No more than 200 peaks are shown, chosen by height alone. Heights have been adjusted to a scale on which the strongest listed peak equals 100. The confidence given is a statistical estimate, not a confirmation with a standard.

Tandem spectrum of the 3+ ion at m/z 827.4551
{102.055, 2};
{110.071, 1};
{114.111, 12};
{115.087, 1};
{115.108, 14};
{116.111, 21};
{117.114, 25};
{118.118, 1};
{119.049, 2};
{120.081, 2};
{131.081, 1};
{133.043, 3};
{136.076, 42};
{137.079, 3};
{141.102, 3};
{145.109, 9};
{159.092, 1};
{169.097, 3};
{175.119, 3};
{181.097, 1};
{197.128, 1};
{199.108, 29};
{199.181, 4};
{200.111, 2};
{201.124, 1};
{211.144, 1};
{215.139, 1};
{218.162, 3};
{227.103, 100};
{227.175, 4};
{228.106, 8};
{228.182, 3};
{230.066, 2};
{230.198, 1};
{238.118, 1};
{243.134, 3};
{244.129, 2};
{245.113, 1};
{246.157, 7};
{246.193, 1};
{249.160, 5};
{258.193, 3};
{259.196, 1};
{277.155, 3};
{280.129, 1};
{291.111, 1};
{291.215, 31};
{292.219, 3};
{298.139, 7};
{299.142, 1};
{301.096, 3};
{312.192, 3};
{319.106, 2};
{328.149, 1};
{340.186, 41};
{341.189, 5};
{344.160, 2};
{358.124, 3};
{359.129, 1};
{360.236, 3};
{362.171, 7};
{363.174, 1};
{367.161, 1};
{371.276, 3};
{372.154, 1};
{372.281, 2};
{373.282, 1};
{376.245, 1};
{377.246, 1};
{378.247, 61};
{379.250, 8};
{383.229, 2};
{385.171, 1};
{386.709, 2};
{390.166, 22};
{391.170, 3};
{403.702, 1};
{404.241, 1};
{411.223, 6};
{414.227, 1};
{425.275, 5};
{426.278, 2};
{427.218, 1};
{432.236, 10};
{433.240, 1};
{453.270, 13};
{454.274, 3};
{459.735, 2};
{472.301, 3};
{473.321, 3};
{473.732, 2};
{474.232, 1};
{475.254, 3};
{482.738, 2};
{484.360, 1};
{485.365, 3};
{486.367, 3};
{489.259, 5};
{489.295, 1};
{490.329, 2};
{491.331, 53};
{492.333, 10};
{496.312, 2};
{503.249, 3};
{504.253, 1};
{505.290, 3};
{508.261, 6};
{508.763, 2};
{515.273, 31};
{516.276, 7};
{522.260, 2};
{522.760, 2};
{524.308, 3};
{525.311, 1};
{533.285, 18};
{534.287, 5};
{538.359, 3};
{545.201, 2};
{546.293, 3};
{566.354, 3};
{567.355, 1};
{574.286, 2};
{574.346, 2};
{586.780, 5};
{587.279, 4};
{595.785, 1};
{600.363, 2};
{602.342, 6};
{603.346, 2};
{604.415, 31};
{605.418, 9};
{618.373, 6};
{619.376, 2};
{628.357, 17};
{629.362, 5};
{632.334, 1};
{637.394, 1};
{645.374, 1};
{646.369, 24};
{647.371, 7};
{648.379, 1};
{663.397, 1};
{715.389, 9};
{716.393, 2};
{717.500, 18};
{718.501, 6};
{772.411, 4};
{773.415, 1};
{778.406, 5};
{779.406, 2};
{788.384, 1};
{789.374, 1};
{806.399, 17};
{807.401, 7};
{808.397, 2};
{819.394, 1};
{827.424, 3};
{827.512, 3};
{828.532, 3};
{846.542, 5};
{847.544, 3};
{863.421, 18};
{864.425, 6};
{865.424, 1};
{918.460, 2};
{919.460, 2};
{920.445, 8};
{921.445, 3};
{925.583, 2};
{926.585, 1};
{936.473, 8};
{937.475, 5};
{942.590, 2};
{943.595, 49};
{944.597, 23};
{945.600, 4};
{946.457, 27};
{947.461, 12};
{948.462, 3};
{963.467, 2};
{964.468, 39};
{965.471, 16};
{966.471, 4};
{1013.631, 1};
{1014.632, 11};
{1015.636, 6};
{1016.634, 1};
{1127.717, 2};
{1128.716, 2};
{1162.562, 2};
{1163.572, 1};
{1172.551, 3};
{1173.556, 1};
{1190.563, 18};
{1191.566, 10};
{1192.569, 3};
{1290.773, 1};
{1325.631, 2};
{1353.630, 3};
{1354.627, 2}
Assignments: 291.215 y1 +K[iTRAQ4plex], 378.247 y2 +S, 491.331 y3 +L, 604.415 y4 +I, 717.500 y5 +I, 846.542 y6 +E, 943.595 y7 +P, 472.301 y7²⁺, 1014.632 y8 +A, 1127.717 y9 +L, 1290.773 y10 +Y, 246.157 b1 +[iTRAQ4plex]-T, 432.236 b2 +W, 533.285 b3 +T, 646.369 b4 +L, 806.399 b5 +C[Carbamidomethyl], 863.421 b6 +G, 964.468 b7 +T, 1190.563 b9 +PE, 1353.630 b10 +Y, 360.236 y2-H2O, 473.321 y3-H2O, 925.583 y7-H2O, 414.227 b2-H2O, 515.273 b3-H2O, 628.357 b4-H2O, 788.384 b5-H2O, 946.457 b7-H2O, 1172.551 b9-H2O, 218.162 a1, 404.241 a2, 505.290 a3, 618.373 a4, 778.406 a5, 936.473 a7, 1162.562 a9, 1325.631 a10, 141.102 int(AP-CO), 169.097 int(AP), 181.097 int(TP-H2O), 197.128 int(TL-H2O), 199.108 int(TP), 199.181 int(II-CO), 201.124 int(LS), 215.139 int(TL), 227.103 int(PE), 227.175 int(II), 243.134 int(EI), 249.160 int(YL-CO), 277.155 int(YL), 280.129 int(APE-H2O), 298.139 int(APE), 301.096 int(C[Carbamidomethyl]GT-H2O), 319.106 int(C[Carbamidomethyl]GT), 328.149 int(TPE), 340.186 int(PEI), 372.154 int(PEY-H2O), 385.171 int(GTPE), 390.166 int(PEY), 411.223 int(LAPE), 453.270 int(PEII), 503.249 int(PEYL), 566.354 int(PEIIL), 574.286 int(PEYLA), 102.055 Imm-E, 133.043 Imm-C(cam), 136.076 Imm-Y, 159.092 Imm-W, 145.109 cleaved tag, 114.111 tag reporter, 115.108 tag reporter, 116.111 tag reporter, 117.114 tag reporter, 118.118 tag reporter isotope, 137.079 Imm-Y isotope, 200.111 int(TP) isotope, 228.106 int(PE) isotope, 292.219 y1 isotope, 299.142 int(APE) isotope, 341.189 int(PEI) isotope, 379.250 y2 isotope, 391.170 int(PEY) isotope, 433.240 b2 isotope, 454.274 int(PEII) isotope, 492.333 y3 isotope, 504.253 int(PEYL) isotope, 516.276 b3-H2O isotope, 534.287 b3 isotope, 567.355 int(PEIIL) isotope, 605.418 y4 isotope, 619.376 a4 isotope, 629.362 b4-H2O isotope, 647.371 b4 isotope, 648.379 b4 2nd isotope, 718.501 y5 isotope, 779.406 a5 isotope, 807.401 b5 isotope, 808.397 b5 2nd isotope, 847.544 y6 isotope, 864.425 b6 isotope, 865.424 b6 2nd isotope, 926.585 y7-H2O isotope, 937.475 a7 isotope, 944.597 y7 isotope, 945.600 y7 2nd isotope, 947.461 b7-H2O isotope, 948.462 b7-H2O 2nd isotope, 965.471 b7 isotope, 966.471 b7 2nd isotope, 1015.636 y8 isotope, 1016.634 y8 2nd isotope, 1128.716 y9 isotope, 1163.572 a9 isotope, 1173.556 b9-H2O isotope, 1191.566 b9 isotope, 1192.569 b9 2nd isotope, 1354.627 b10 isotope
Best match: [iTRAQ4plex]-TWTLC[Carbamidomethyl]GTPEYLAPEIILSK[iTRAQ4plex]
Certainty: 0.90
Next best: none
Mods: an iTRAQ 4-plex tag on the N-terminus, carbamidomethylation on C5 and an iTRAQ 4-plex tag on K19
Calculated mass: 2479.3276 Da
Error: +6.4 ppm
Share of listed intensity explained: 86%
Bonds covered: 17 of 18
Residues the ladder does not order: P8-E9

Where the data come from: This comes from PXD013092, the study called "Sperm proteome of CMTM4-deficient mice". The sample was sourced from Mus musculus. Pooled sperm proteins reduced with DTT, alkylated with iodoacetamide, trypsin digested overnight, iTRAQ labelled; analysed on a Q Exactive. Conditions of this sample: material: sperm; itraq mix: Cmtm4 knockout and wild type. Proteins were proteolysed with trypsin. Measured on Q Exactive.